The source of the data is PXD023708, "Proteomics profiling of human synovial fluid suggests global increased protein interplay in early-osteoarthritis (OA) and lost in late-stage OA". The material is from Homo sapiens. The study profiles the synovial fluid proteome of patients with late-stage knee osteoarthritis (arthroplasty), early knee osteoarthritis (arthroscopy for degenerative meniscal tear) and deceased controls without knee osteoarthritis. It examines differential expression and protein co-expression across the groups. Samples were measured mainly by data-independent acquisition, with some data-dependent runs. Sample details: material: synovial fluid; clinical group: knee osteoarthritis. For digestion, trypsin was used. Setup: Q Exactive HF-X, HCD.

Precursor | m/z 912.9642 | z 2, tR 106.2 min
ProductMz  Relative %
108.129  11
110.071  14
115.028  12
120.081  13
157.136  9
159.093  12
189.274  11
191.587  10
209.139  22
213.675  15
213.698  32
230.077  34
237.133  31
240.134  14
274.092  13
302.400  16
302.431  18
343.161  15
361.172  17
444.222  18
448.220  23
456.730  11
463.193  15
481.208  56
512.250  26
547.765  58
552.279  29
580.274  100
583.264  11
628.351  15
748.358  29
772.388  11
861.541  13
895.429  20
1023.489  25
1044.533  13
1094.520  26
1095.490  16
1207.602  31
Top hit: HVEDVPAFQALGSLNDL (99%)
Formula: C81H125N21O27; Calculated monoisotopic mass: 1823.9054 Da; Precursor mass error: +4.6 ppm; Intensity explained: 69%; Backbone bonds with an ion: 9 of 16; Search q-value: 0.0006; Species: Homo sapiens
Peak annotations: 361.172 (y3) | 237.133 (b2) | 481.208 (b4) | 580.274 (b5) | 748.358 (b7) | 895.429 (b8) | 448.220 (b8(2+)) | 1023.489 (b9) | 512.250 (b9(2+)) | 1094.520 (b10) | 547.765 (b10(2+)) | 1207.602 (b11) | 343.161 (y3-H2O) | 463.193 (b4-H2O) | 209.139 (a2) | 552.279 (a5) | 230.077 (internal-ND) | 444.222 (internal-PAFQ) | 110.071 (imm. H) | 120.081 (imm. F)